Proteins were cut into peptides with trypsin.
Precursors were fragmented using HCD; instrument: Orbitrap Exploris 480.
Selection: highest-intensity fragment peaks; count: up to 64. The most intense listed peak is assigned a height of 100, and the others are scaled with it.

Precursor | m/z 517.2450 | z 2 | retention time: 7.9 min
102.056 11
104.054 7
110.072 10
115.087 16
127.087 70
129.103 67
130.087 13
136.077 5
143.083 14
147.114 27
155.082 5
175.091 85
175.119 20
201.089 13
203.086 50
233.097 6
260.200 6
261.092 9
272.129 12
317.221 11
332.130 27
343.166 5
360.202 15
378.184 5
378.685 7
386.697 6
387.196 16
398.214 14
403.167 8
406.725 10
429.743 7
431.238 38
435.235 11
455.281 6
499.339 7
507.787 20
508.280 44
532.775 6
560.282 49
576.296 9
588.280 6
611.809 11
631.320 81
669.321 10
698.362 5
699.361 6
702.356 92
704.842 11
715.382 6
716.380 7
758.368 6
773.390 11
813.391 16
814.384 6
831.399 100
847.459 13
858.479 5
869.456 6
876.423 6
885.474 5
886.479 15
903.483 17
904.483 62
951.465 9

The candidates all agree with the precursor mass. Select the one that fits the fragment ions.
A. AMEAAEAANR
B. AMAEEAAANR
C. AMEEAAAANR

Chosen: A (AMEAAEAANR). The b and y ions that match come to 10 for A, 7 for B and 7 for C.

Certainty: very strong, 99%
Matched peaks:
| m/z | ion |
|---|---|
| 175.119 | y1 |
| 360.202 | y3 |
| 431.238 | y4 |
| 560.282 | y5 |
| 631.320 | y6 |
| 702.356 | y7 |
| 831.399 | y8 |
| 203.086 | b2 |
| 332.130 | b3 |
| 403.167 | b4 |
| 272.129 | y5-NH3++ |
| 343.166 | y7-NH3++ |
| 813.391 | y8-H2O |
| 175.091 | a2 |
| 115.087 | internal AA-CO |
| 143.083 | internal AA |
| 201.089 | internal EA |
| 233.097 | internal ME-CO |
| 261.092 | internal ME |
| 102.056 | imm. E |
| 104.054 | imm. M |